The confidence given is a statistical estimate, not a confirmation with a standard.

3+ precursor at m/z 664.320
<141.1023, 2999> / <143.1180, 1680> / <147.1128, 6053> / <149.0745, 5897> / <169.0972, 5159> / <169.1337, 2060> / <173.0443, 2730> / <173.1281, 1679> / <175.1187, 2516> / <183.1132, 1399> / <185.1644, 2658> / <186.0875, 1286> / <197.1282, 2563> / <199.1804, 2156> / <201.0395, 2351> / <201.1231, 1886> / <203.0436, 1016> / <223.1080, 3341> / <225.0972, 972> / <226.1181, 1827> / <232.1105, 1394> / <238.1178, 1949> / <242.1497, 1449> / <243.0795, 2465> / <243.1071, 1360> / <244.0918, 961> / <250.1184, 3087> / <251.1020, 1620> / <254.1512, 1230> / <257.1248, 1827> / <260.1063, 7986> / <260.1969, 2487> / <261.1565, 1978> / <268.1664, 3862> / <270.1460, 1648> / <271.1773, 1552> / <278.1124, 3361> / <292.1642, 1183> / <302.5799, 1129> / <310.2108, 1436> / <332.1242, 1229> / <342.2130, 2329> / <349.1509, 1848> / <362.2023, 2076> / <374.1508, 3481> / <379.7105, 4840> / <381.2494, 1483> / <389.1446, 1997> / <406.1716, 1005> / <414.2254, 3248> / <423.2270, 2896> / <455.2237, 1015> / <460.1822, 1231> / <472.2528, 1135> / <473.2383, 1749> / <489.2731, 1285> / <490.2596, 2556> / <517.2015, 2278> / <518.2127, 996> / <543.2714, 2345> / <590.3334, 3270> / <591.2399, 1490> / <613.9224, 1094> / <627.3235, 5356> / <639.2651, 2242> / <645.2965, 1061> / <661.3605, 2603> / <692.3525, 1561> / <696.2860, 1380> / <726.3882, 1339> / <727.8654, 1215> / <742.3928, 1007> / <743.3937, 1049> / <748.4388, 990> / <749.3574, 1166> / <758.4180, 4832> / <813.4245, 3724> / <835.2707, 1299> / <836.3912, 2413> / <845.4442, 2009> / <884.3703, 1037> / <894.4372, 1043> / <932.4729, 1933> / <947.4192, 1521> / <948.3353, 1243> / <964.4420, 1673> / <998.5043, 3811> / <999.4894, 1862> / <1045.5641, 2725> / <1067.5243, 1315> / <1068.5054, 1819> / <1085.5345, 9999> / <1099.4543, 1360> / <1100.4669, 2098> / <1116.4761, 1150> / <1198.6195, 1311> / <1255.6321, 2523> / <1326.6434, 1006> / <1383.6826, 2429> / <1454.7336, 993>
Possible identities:
1. MQNYAGAGISGQSVHQTNK, probability 0.99
Elemental formula: C82H131N27O29S; Monoisotopic mass: 1989.9327 Da; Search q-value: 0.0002; Protein match: AP2 domain transcription factor AP2-I (PF3D7_1007700, Q8IJW6); Protein's organism: Plasmodium falciparum; Observed mass: 1989.938 Da
Peak identities: 147.1128 = y1, 186.0875 = int. GAG, 232.1105 = a2, 242.1497 = int. AGI, 243.0795 = b2-17, 257.1248 = int. AGAG, 260.1063 = b2, 261.1565 = y2, 349.1509 = int. NYA, 362.2023 = y3, 374.1508 = b3, 406.1716 = int. QNY, 472.2528 = y4-18, 473.2383 = y4-17, 490.2596 = y4, 543.2714 = y10^2, 627.3235 = y5, 692.3525 = y14^2, 726.3882 = y6, 727.8654 = y15^2, 813.4245 = y7, 998.5043 = y9, 1067.5243 = y10-18, 1068.5054 = y10-17, 1085.5345 = y10, 1198.6195 = y11, 1255.6321 = y12, 1383.6826 = y14, 1454.7336 = y15

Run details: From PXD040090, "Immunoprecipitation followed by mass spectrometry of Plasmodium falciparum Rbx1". The biological source of the sample is Plasmodium falciparum 3D7. Conditions of this sample: genotype: episomal PfRbx1-myc expression; treatment: Myc-Trap immunoprecipitation; extract: anti-Myc immunoprecipitate eluate. Protein cleavage by trypsin. The peptide ions were fragmented by HCD; the mass spectrometer was Q Exactive HF.